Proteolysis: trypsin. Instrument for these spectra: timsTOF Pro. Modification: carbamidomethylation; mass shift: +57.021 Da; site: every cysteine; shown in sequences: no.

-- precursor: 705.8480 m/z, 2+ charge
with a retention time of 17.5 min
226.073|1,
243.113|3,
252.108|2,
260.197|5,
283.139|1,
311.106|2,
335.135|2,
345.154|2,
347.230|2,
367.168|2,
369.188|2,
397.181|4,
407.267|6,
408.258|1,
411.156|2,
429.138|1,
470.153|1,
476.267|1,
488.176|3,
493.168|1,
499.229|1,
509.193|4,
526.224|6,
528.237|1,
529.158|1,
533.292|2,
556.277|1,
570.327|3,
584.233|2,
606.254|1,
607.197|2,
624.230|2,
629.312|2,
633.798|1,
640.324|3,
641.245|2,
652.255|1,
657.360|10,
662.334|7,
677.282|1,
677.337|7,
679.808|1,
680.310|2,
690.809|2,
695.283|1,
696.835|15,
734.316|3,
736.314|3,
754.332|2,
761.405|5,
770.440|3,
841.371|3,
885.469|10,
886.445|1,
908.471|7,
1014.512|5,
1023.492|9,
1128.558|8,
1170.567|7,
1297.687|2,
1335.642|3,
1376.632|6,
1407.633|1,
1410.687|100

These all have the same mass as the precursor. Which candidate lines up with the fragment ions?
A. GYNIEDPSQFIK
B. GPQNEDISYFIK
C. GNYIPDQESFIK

The answer is B. Matched ions (b and y): 4 for A, 15 for B and 4 for C.

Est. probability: 0.99
Ions assigned: y2 = 260.20, b3 = 283.14, a4 = 369.19, b4 = 397.18, y3 = 407.27, b5-NH3 = 509.19, b5 = 526.22, y4 = 570.33, int(PQNED) = 584.23, b6-NH3 = 624.23, b6 = 641.25, y5 = 657.36, y11^2+ = 677.34, parent-H2O^2+ = 696.84, b7 = 754.33, y6 = 770.44, b8 = 841.37, y7 = 885.47, y8 = 1014.51, y9 = 1128.56, y11-H2O = 1335.64, parent = 1410.69